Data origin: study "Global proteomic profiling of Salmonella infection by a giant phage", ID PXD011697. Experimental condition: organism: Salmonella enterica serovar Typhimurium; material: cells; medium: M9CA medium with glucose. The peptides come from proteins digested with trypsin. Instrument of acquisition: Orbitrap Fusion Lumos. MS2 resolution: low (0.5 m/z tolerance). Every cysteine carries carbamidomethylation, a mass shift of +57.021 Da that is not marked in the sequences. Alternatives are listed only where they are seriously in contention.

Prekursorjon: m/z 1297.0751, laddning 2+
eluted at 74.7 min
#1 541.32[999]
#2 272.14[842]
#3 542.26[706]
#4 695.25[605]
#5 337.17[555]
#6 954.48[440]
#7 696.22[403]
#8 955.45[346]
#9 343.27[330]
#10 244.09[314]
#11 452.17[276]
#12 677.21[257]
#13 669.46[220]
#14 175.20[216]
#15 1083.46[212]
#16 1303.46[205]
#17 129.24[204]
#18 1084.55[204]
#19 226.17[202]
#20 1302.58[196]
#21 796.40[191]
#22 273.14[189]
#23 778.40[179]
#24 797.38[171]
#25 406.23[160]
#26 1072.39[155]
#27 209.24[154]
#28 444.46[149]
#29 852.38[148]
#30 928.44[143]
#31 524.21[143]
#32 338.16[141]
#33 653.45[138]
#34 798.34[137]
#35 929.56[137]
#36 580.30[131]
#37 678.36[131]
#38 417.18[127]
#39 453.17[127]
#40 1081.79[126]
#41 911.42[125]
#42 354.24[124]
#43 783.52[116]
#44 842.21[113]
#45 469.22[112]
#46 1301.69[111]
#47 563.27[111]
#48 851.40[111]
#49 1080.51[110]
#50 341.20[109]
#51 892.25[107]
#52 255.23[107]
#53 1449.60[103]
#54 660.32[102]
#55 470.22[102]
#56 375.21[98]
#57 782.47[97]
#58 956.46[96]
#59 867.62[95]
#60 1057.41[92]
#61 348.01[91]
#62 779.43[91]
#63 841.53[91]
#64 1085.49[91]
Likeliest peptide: (pyro)-QPQDKDTMFAFSMEGNNQPTAPR
Reliability: 99%
Modified residues: cyclisation to pyroglutamate on the N-terminus
Calculated mass: 2592.1373 Da
Cleavages seen: 15 of 22
Order not fixed by the main ion series: Q1-P2, M8-F11, S12-M13, G15-N16, P19-T20
Peak assignments:
y1	175.20
b2	209.24
y2-NH3	255.23
y2	272.14
b3	337.17
y3	343.27
b4	452.17
y5	541.32
b5-NH3	563.27
b5	580.30
y6	669.46
b6-H2O	677.21
b6	695.25
b7-H2O	778.40
y7	783.52
b7	796.40
y9	954.48
b9-NH3	1057.41
y10	1083.46
y12	1301.69